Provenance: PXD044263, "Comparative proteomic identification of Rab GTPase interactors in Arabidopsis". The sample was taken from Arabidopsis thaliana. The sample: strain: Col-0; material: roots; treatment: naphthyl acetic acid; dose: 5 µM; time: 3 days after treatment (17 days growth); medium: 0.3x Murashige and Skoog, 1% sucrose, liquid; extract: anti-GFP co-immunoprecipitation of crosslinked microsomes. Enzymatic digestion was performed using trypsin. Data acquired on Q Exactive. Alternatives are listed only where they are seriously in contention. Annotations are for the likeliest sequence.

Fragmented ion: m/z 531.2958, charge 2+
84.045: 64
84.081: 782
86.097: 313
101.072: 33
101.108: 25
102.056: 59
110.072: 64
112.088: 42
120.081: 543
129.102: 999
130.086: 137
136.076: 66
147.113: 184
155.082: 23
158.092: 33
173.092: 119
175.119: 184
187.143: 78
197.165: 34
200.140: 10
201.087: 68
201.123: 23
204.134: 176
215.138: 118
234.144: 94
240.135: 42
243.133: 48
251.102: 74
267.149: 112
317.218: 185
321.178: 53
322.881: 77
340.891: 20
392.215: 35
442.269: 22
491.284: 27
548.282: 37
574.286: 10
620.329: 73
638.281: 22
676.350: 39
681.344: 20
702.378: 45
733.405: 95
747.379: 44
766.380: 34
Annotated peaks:
y1	147.113
y2	234.144
y3	321.178
y4	392.215
y5	491.284
y6	620.329
y7	733.405
b2	201.087
b4	442.269
y1-H2O	129.102
y1-NH3	130.086
a2	173.092
imm(E-H2O)	84.045
imm(K-NH3)	84.081
imm(L/I)	86.097
imm(K)	101.108
imm(E)	102.056
Best candidate: AEKLEVASSK [99%]
Mods: none
Share of listed intensity explained: 58%
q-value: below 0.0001